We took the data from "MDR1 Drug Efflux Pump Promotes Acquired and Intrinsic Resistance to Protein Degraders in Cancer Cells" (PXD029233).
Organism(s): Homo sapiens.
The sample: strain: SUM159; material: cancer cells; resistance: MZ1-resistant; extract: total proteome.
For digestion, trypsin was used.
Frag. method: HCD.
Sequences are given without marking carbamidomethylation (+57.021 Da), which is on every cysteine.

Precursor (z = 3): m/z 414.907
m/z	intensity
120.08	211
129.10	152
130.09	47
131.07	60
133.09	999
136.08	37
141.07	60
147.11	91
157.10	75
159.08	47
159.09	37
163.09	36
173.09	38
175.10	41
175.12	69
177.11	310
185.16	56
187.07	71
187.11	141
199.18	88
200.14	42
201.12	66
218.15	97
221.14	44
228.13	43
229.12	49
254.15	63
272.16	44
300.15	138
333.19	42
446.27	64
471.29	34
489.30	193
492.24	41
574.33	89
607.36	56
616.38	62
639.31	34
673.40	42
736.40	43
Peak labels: 129.10 -> y1-H2O, 130.09 -> y1-NH3, 147.11 -> y1, 159.08 -> a2, 187.07 -> b2, 200.14 -> y2-H2O, 201.12 -> y2-NH3, 218.15 -> y2, 272.16 -> a3, 300.15 -> b3, 471.29 -> y5-H2O, 489.30 -> y5, 736.40 -> b7-H2O
Candidate: ADLINNLGTIAK [0.90]
PTMs: none
Molecular formula: C54H95N15O18
Stretches of unproven order: A1-D2, I4-L7, G8-I10